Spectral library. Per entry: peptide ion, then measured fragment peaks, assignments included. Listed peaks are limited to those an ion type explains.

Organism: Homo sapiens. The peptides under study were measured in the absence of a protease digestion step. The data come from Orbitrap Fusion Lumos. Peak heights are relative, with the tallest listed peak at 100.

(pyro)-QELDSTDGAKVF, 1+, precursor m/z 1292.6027
[241.081 6] b_2
[244.092 4] internal DGA
[256.092 3] internal TDG-H2O
[257.160 15] internal GAK
[265.154 5] y_2
[274.103 10] internal TDG
[298.139 14] internal LDS-H2O
[299.206 4] internal AKV
[316.149 12] internal LDS
[326.170 13] a_3
[345.141 11] internal TDGA
[354.164 43] b_3
[356.228 50] internal GAKV
[361.134 10] internal STDG
[372.188 9] internal DGAK
[393.249 33] y_3
[419.141 9] internal DSTD
[441.197 10] a_4
[464.286 7] y_4
[469.191 100] b_4
[521.307 17] y_5
[556.223 62] b_5
[636.334 7] y_6
[639.260 37] b_6-H2O
[657.271 6] b_6
[754.284 19] b_7-H2O
[772.295 6] b_7
[811.309 31] b_8-H2O
[824.410 13] y_8
[829.319 34] b_8
[882.344 9] b_9-H2O
[900.353 6] b_9
[1010.447 6] b_10-H2O
[1099.520 12] a_11
[1109.510 18] b_11-H2O
[1127.518 63] b_11
[1274.578 9] precursor-H2O
Posterior probability: 0.99

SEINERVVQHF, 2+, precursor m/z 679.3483
[110.071 4] imm(H)
[217.082 1] b_2
[303.144 6] y_2
[414.176 1] y_3-NH3
[670.834 3] precursor-NH3^2+
[828.421 1] b_7
[899.492 1] a_8
[927.488 7] b_8
[1027.550 2] a_9
[1028.530 3] y_8
[1055.546 25] b_9
[1141.608 6] y_9
[1164.610 7] a_10
[1192.600 9] b_10
[1357.683 100] precursor
Posterior probability: 0.99

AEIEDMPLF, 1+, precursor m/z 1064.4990
[102.055 5] imm(E)
[104.053 5] imm(M)
[120.081 11] imm(F)
[173.092 15] a_2
[201.087 80] b_2
[279.170 38] y_2
[286.175 8] a_3
[314.170 34] b_3
[340.150 8] internal IED-H2O
[342.184 16] internal MPL
[344.126 7] internal DMP
[354.164 7] internal EIE-H2O
[358.106 24] internal EDM-H2O
[358.160 100] internal IED
[372.175 7] internal EIE
[376.115 15] internal EDM
[376.222 76] y_3
[415.216 6] a_4
[443.213 17] b_4
[487.202 6] internal EIED
[507.262 13] y_4
[540.229 5] b_5-H2O
[558.239 24] b_5
[671.264 5] b_6-H2O
Posterior probability: 0.99